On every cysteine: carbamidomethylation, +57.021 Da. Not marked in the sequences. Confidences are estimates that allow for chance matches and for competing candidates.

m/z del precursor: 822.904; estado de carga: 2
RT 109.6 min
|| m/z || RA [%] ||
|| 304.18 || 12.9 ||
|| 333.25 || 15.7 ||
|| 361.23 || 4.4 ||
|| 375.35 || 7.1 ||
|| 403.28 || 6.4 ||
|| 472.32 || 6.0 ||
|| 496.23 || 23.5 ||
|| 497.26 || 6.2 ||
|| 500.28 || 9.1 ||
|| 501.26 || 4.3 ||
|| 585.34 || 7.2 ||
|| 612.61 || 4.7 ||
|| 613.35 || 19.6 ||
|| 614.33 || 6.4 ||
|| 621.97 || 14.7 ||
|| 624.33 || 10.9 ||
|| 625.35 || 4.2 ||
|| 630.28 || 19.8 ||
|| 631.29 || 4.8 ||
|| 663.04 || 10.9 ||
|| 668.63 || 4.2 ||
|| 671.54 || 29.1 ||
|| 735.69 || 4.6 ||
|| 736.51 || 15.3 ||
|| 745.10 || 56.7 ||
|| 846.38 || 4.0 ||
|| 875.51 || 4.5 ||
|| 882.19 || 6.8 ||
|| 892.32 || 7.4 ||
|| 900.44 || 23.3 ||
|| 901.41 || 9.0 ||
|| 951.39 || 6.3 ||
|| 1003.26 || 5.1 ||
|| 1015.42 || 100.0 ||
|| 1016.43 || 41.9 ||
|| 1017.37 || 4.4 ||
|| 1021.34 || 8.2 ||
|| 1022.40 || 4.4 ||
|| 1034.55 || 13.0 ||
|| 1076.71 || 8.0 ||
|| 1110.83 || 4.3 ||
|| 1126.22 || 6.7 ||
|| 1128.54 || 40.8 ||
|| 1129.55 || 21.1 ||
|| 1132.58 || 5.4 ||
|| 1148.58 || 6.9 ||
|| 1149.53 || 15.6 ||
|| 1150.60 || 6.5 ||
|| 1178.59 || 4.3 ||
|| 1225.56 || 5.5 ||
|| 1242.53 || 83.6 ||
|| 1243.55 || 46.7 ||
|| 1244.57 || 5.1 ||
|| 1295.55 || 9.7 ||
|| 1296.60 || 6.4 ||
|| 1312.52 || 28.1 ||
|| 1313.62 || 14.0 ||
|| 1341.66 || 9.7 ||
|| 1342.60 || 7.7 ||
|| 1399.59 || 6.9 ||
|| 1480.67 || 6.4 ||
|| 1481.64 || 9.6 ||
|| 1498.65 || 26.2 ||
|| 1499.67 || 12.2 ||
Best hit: GVFVNLDM(ox)EQYSVK [almost certain]
Modified residues: oxidation on M8
Molecular formula: C73H113N17O24S
Calculated mass: 1643.7865 Da
Intensity explained: 86%
Measured neutral mass: 1643.793 Da
Residues the ladder does not order: G1-V2
Ion assignments: 304.18 [b3] | 333.25 [y3] | 375.35 [a4] | 403.28 [b4] | 496.23 [y4] | 497.26 [y4 isotope] | 500.28 [b5-NH3] | 613.35 [b6-NH3] | 614.33 [b6-NH3 isotope] | 621.97 [y10^2+] | 624.33 [y5] | 625.35 [y5 isotope] | 630.28 [b6] | 631.29 [b6 isotope] | 671.54 [y11^2+] | 745.10 [y12^2+] | 875.51 [b8-NH3] | 892.32 [b8] | 900.44 [y7] | 901.41 [y7 isotope] | 1015.42 [y8] | 1016.43 [y8 isotope] | 1021.34 [b9] | 1022.40 [b9 isotope] | 1128.54 [y9] | 1129.55 [y9 isotope] | 1132.58 [b10-NH3] | 1149.53 [b10] | 1150.60 [b10 isotope] | 1225.56 [y10-NH3] | 1242.53 [y10] | 1243.55 [y10 isotope] | 1295.55 [b11-NH3] | 1296.60 [b11-NH3 isotope] | 1312.52 [b11] | 1313.62 [b11 isotope] | 1341.66 [y11] | 1342.60 [y11 isotope] | 1399.59 [b12] | 1480.67 [b13-H2O] | 1481.64 [b13-NH3] | 1498.65 [b13] | 1499.67 [b13 isotope]

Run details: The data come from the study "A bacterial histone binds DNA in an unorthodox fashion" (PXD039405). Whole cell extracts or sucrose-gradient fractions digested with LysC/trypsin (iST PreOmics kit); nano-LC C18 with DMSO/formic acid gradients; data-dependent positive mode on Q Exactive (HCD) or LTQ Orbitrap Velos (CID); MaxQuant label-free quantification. Sample details: organism: Bdellovibrio bacteriovorus; material: cells; extract: sucrose gradient top fraction (soluble cytosolic proteins); method: LTQ Orbitrap Velos, CID, 120 min stepped gradient. The digest was prepared with trypsin. Precursors were fragmented using CID. The fragment scans are low resolution (about ±0.5 m/z).